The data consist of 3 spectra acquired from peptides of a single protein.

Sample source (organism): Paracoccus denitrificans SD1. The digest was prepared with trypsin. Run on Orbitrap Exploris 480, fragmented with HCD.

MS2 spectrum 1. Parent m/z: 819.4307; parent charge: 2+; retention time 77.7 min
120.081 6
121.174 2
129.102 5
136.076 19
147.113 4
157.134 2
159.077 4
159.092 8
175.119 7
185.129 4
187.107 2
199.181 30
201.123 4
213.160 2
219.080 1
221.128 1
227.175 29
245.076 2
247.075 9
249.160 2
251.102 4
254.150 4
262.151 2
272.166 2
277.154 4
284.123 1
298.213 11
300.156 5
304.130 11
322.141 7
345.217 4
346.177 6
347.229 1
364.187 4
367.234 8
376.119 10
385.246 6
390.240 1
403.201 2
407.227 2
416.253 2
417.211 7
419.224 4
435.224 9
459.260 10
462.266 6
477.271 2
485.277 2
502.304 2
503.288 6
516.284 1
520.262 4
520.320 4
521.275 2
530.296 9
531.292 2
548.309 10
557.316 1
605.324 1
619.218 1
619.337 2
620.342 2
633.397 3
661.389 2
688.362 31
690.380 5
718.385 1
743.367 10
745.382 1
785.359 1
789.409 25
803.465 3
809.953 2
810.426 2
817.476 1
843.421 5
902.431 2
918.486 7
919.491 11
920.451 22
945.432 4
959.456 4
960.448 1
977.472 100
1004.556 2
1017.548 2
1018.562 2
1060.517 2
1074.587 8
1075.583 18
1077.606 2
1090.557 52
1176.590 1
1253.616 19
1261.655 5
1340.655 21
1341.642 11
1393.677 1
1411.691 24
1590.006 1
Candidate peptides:
#1 LLASYLGMTPESLSR - 0.99
Annotated peaks: 136.08 is immonium Y; 157.13 is internal LA-CO; 159.08 is internal AS; 175.12 is y1; 185.13 is internal LA; 199.18 is a2; 201.12 is internal SL; 227.18 is b2; 249.16 is internal YL-CO; 251.10 is internal SY; 262.15 is y2; 277.15 is internal YL; 298.21 is b3; 304.13 is internal ASY-H2O; 322.14 is internal ASY; 346.18 is internal SYL-H2O; 364.19 is internal SYL; 367.23 is b4-H2O; 385.25 is b4; 403.20 is internal LGMT; 435.22 is internal LASY; 462.27 is y4; 530.30 is b5-H2O; 548.31 is b5; 633.40 is a6; 661.39 is b6; 688.36 is y6; 789.41 is y7; 810.43 is prec-H2O^2; 902.43 is y8-H2O; 920.45 is y8; 959.46 is y9-H2O; 960.45 is y9-NH3; 977.47 is y9; 1090.56 is y10; 1176.59 is b11; 1253.62 is y11; 1340.66 is y12; 1393.68 is y13-H2O; 1411.69 is y13
Probably co-isolated: MDEWGVDIAVTGSQK (2+, m/z 818.39): 147.11 is y1; 247.08 is b2; 376.12 is b3; 419.22 is y4; 619.22 is b5; 619.34 is y6; 690.38 is y7; 803.47 is y8; 918.49 is y9

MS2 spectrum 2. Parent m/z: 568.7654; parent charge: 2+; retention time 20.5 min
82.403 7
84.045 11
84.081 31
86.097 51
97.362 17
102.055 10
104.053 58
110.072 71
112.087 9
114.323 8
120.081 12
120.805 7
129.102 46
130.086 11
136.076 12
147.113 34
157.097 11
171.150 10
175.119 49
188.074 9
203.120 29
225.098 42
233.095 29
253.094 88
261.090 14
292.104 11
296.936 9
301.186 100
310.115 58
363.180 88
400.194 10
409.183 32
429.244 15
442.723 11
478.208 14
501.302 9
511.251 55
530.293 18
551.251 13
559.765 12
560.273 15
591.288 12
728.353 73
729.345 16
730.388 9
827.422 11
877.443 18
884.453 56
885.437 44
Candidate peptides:
#1 DHGVHIDGMR - 0.99
Annotated peaks: 86.10 is immonium L/I; 104.05 is immonium M; 110.07 is immonium H; 112.09 is immonium R-NH3; 129.10 is internal GV-CO; 157.10 is internal GV; 175.12 is y1; 225.10 is a2; 253.09 is b2; 292.10 is b3-H2O; 310.12 is b3; 363.18 is y3; 409.18 is b4; 442.72 is y8^2; 478.21 is y4; 511.25 is y9^2; 559.77 is prec-H2O^2; 591.29 is y5; 728.35 is y6; 827.42 is y7; 884.45 is y8

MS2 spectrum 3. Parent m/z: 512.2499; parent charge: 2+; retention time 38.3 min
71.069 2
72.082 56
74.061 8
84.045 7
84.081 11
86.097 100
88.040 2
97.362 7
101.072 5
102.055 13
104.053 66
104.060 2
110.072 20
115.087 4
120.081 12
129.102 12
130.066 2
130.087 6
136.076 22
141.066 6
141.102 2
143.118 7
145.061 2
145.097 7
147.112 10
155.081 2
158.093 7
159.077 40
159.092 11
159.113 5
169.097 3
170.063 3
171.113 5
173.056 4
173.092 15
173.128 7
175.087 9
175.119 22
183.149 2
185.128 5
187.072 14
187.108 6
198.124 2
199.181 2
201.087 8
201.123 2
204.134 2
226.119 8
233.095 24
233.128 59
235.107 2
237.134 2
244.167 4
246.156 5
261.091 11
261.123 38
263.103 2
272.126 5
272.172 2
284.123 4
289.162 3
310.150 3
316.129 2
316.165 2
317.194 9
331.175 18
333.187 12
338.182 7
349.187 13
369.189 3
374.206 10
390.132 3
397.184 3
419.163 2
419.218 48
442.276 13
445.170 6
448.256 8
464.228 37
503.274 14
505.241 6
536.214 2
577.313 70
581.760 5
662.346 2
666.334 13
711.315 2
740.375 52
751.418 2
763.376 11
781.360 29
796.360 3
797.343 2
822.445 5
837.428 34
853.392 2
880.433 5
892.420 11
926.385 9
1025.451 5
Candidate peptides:
#1 DAPYLMSAR - 0.99
Annotated peaks: 86.10 is immonium L/I; 88.04 is a1; 104.05 is immonium M; 136.08 is immonium Y; 141.10 is internal AP-CO; 158.09 is y1-NH3; 159.08 is a2; 169.10 is internal AP; 175.12 is y1; 187.07 is b2; 233.13 is internal PY-CO; 246.16 is y2; 261.12 is internal PY; 284.12 is b3; 289.16 is y5^2; 316.17 is y3-NH3; 333.19 is y3; 374.21 is internal PYL; 419.22 is y7^2; 464.23 is y4; 577.31 is y5; 740.38 is y6; 837.43 is y7

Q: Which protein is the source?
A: Putative transcriptional regulator, Crp/Fnr family (Pden_4238, A1B9V8).

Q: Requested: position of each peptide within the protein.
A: DAPYLMSAR (89-97), LLASYLGMTPESLSR (178-192), DHGVHIDGMR (199-208).

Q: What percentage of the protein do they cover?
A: Coverage by residue: 34 of 234 (15%).